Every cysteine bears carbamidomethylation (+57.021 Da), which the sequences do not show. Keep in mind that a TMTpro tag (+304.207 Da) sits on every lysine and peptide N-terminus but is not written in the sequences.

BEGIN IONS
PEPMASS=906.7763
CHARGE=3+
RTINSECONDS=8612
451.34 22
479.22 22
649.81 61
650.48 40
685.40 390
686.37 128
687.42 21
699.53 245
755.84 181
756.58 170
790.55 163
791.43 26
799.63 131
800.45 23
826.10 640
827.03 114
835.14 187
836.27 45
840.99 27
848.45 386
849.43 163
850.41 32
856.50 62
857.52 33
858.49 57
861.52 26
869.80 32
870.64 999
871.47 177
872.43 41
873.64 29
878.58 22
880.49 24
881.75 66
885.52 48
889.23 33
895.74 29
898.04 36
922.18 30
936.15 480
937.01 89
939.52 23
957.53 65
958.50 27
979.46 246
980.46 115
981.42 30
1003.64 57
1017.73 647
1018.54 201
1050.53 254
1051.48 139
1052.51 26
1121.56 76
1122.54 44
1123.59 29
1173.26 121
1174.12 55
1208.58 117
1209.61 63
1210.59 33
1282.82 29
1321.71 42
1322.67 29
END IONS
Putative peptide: HGEEVTPEDVLSAAMYPDVFAH, high, 99%
Mods: only the fixed ones; Molecular formula: C115[13C]7H181N27[15N]2O39S; Theoretical neutral mass: 2717.2968 Da; Precursor error: +3.8 ppm; Share of listed intensity explained: 77%; Backbone bonds with an ion: 10 of 21; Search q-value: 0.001; From protein: Pyruvate carboxylase, mitochondrial (PC, P11498); Observed mass: 2717.307 Da; Residues the ladder does not order: H1-V5, P7-V10, P17-V19, F20-H22
Assignments: b14^2 = 870.64, b16^2 = 1017.73, b13-H2O^2 = 826.10, b15^2 = 936.15, y6 = 685.40, y7 = 848.45, y9 = 1050.53, y8 = 979.46, b10^2 = 699.53, b13^2 = 835.14, b11^2 = 755.84, b12-H2O^2 = 790.55, y7 iso1 = 849.43, y9 iso1 = 1051.48, b12^2 = 799.63, y6 iso1 = 686.37, b19^2 = 1173.26, y11 = 1208.58, y8 iso1 = 980.46, y10 = 1121.56, b6 = 957.53, y11 iso1 = 1209.61, b5 = 856.50, y10 iso1 = 1122.54, y12 = 1321.71, b5 iso1 = 857.52, y12 iso1 = 1322.67, b6 iso1 = 958.50, b6-H2O = 939.52

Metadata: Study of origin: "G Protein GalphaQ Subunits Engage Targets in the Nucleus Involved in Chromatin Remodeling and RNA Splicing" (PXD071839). The origin of the sample is Homo sapiens. Cleavage enzyme: trypsin. These are CID spectra acquired on Orbitrap Fusion. The fragment scans are low resolution (about ±0.5 m/z).